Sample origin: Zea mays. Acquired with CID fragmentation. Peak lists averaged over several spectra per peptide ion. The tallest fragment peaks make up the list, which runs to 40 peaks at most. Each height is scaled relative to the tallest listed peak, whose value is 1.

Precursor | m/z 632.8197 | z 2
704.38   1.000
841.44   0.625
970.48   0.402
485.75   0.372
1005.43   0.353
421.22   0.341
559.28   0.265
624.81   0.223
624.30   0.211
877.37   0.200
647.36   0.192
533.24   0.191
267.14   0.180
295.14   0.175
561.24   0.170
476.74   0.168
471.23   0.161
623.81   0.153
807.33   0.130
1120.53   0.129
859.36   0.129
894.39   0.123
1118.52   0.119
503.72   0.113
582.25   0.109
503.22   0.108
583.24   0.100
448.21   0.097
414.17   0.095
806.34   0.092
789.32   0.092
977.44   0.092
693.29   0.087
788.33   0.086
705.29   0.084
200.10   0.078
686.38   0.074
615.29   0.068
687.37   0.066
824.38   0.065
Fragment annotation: 200.10: internal AQ, 267.14: a2, 295.14: b2, 414.17: internal FEH, 421.22: y8++, 476.74: y9-H2O++, 485.75: y9++, 503.22: b9++, 503.72: b9++ 13C, 533.24: a4, 559.28: y10++, 561.24: b4, 623.81: prec-H2O++, 624.30: prec-NH3++, 624.81: prec-NH3++ 13C, 647.36: y6, 686.38: y7-H2O, 687.37: y7-NH3, 704.38: y7, 705.29: b6, 788.33: b7-H2O, 806.34: b7, 841.44: y8, 859.36: b8-H2O, 877.37: b8, 970.48: y9, 977.44: a9, 1005.43: b9, 1118.52: b10
First choice: FFEHGSTAQIK
Posterior probability: 0.99
Modifications: none
Monoisotopic mass: 1263.6248 Da